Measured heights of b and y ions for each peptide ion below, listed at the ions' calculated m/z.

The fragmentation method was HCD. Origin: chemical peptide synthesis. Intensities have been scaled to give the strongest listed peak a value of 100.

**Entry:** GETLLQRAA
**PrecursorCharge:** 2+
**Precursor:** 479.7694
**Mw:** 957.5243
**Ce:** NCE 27
|ProductMz|RelativeIntensity|assignment|
|:---|:---|:---|
|161.092|3|y2|
|187.071|26|b2|
|279.672|3|y5++|
|288.119|29|b3|
|317.193|15|y3|
|336.214|3|y6++|
|386.737|9|y7++|
|399.727|2|b7++|
|401.203|9|b4|
|435.246|2|b8++|
|445.252|58|y4|
|451.259|1|y8++|
|514.287|3|b5|
|558.336|100|y5|
|642.346|1|b6|
|671.420|30|y6|
|772.468|29|y7|
|798.447|3|b7|
|869.484|1|b8|

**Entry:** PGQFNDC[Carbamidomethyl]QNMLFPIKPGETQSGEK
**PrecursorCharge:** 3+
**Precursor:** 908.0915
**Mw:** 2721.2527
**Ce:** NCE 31
|ProductMz|RelativeIntensity|assignment|
|:---|:---|:---|
|147.113|7|y1|
|155.081|6|b2|
|283.140|28|b3|
|333.177|4|y3|
|420.209|9|y4|
|430.208|8|b4|
|466.720|4|y9++|
|530.767|14|y10++|
|544.251|6|b5|
|635.836|17|y12++|
|649.315|10|y6|
|659.278|10|b6|
|709.370|9|y13++|
|819.309|2|b7|
|831.432|3|y15++|
|835.379|7|y8|
|888.453|3|y16++|
|932.432|100|y9|
|947.368|6|b8|
|952.483|3|y17++|
|1032.498|5|y18++|
|1060.527|18|y10|
|1147.033|5|y20++|
|1173.611|7|y11|
|1192.451|12|b10|
|1220.567|4|y21++|
|1270.664|43|y12|
|1305.535|8|b11|
|1417.732|14|y13|
|1452.604|5|b12|

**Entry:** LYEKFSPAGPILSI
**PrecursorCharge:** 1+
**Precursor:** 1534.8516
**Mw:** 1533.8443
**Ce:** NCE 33
|ProductMz|RelativeIntensity|assignment|
|:---|:---|:---|
|277.155|83|b2|
|332.218|19|y3|
|406.197|46|b3|
|534.292|16|b4|
|542.355|29|y5|
|599.376|24|y6|
|681.361|59|b5|
|767.466|100|y8|
|854.498|22|y9|
|993.504|20|b9|

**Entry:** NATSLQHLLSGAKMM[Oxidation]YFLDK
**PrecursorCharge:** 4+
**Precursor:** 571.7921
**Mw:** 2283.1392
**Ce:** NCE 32
|ProductMz|RelativeIntensity|assignment|
|:---|:---|:---|
|147.113|76|y1|
|186.087|79|b2|
|262.140|68|y2|
|287.135|7|b3|
|375.224|24|y3|
|388.193|21|y9+++|
|522.292|18|y4|
|546.267|18|y8++|
|557.286|24|y14+++|
|581.785|7|y9++|
|597.317|5|b12++|
|610.296|25|y10++|
|637.667|26|y16+++|
|653.812|91|y11++|
|666.678|71|y17+++|
|685.356|23|y5|
|700.360|100|y18+++|
|710.354|78|y12++|
|724.039|14|y19+++|
|766.896|43|y13++|
|832.391|24|y6|
|835.426|58|y14++|
|899.455|39|y15++|
|955.997|6|y16++|
|963.431|39|y7|

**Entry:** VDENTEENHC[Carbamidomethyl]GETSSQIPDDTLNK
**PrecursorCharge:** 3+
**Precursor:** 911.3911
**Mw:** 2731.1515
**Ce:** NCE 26
|ProductMz|RelativeIntensity|assignment|
|:---|:---|:---|
|215.103|6|b2|
|344.145|2|b3|
|401.701|11|y7++|
|475.287|3|y4|
|802.394|100|y7|
|845.318|4|b15++|
|909.348|13|b16++|
|915.478|16|y8|
|958.426|4|y17++|
|965.890|8|b17++|
|1014.416|2|b18++|
|1022.947|3|y18++|
|1043.537|4|y9|
|1087.469|8|y19++|
|1137.993|7|y20++|
|1195.014|7|y21++|
|1217.601|3|y11|
|1259.535|9|y22++|
|1317.049|6|y23++|
|1414.518|4|b12|

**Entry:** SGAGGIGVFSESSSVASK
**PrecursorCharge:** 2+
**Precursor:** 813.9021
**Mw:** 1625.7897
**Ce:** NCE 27
|ProductMz|RelativeIntensity|assignment|
|:---|:---|:---|
|147.113|9|y1|
|216.098|6|b3|
|234.145|9|y2|
|273.119|4|b4|
|305.182|20|y3|
|330.141|22|b5|
|404.250|5|y4|
|443.225|23|b6|
|500.246|11|b7|
|578.314|6|y6|
|599.315|18|b8|
|649.335|6|y13++|
|665.346|13|y7|
|770.386|6|y17++|
|794.389|11|y8|
|881.421|44|y9|
|1028.490|77|y10|
|1127.558|25|y11|
|1184.579|100|y12|
|1297.663|16|y13|
|1354.685|8|y14|
|1411.706|6|y15|

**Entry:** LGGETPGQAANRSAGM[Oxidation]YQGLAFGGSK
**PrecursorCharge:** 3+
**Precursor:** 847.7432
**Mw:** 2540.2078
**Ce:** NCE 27
|ProductMz|RelativeIntensity|assignment|
|:---|:---|:---|
|147.113|2|y1|
|171.113|8|b2|
|228.134|10|b3|
|234.145|2|y2|
|291.166|2|y3|
|348.188|9|y4|
|357.177|13|b4|
|458.225|18|b5|
|495.256|7|y5|
|555.277|2|b6|
|566.293|7|y6|
|587.782|1|y11++|
|655.826|1|b14++|
|679.377|2|y7|
|695.327|23|y14++|
|736.399|10|y8|
|740.357|3|b8|
|773.378|2|y15++|
|811.394|3|b9|
|830.399|8|y16++|
|839.386|4|b17++|
|864.457|4|y9|
|865.918|9|y17++|
|901.436|15|y18++|
|903.415|2|b18++|
|965.465|5|y19++|
|993.976|9|y20++|
|1027.521|4|y10|
|1042.503|100|y21++|
|1093.026|14|y22++|
|1154.542|1|b24++|
|1157.548|2|y23++|
|1186.058|3|y24++|
|1214.569|6|y25++|
|1231.578|2|y12|

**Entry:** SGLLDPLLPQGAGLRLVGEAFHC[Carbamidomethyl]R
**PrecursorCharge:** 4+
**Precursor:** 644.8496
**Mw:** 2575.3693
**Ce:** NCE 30
|ProductMz|RelativeIntensity|assignment|
|:---|:---|:---|
|145.061|1|b2|
|175.119|2|y1|
|258.145|28|b3|
|371.229|5|b4|
|486.256|9|b5|
|583.309|1|b6|
|589.974|32|y16+++|
|627.669|10|y17+++|
|665.363|1|y18+++|
|679.362|1|y11++|
|690.314|1|y5|
|696.393|3|b7|
|697.714|30|y19+++|
|707.872|2|y12++|
|736.057|2|y20+++|
|743.391|2|y13++|
|771.902|8|y14++|
|809.477|3|b8|
|835.931|4|y15++|
|884.457|100|y16++|
|940.999|12|y17++|
|1046.068|2|y19++|

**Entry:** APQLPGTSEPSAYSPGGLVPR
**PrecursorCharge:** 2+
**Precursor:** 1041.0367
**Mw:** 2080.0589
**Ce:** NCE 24
|ProductMz|RelativeIntensity|assignment|
|:---|:---|:---|
|169.097|4|b2|
|175.119|1|y1|
|272.172|18|y2|
|297.156|39|b3|
|371.240|4|y3|
|410.240|93|b4|
|507.293|6|b5|
|564.314|3|b6|
|598.367|1|y6|
|665.362|10|b7|
|695.420|19|y7|
|752.394|6|b8|
|782.452|16|y8|
|836.420|94|y17++|
|881.436|26|b9|
|892.963|28|y18++|
|945.515|7|y9|
|956.992|6|y19++|
|978.489|1|b10|
|1005.518|14|y20++|
|1016.552|3|y10|
|1065.521|1|b11|
|1103.584|1|y11|
|1136.558|3|b12|
|1200.637|48|y12|
|1299.622|5|b13|
|1329.680|10|y13|
|1386.654|6|b14|
|1416.712|13|y14|
|1517.759|4|y15|
|1574.781|6|y16|
|1671.834|100|y17|
|1710.833|2|b18|
|1784.918|6|y18|
|1809.902|5|b19|
|1912.976|2|y19|